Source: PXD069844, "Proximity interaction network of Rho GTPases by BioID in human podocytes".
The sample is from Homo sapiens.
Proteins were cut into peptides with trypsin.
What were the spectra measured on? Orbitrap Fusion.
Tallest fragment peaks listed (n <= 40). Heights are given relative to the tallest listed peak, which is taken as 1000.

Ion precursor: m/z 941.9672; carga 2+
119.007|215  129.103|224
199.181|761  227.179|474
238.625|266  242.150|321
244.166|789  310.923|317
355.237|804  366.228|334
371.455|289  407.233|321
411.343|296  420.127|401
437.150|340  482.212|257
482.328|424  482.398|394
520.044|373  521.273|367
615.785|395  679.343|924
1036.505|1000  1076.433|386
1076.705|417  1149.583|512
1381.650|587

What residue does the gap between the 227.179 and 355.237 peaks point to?
A residue mass of 128.059, that of glutamine (Q), matches the observed gap of 128.058.

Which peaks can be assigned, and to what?
y1-H2O	129.103
a2	199.181
b2	227.179
internal-IQ	242.150
y2	244.166
b3	355.237
y3	407.233
internal-QFC[Carboxymethyl]	437.150
y4	521.273
y6	679.343
y9	1036.505
y10	1149.583
y12	1381.650

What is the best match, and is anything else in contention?
LIQFC[Carboxymethyl]AIDELGTNYPK
Match confidence: 99%
Other candidates: n/a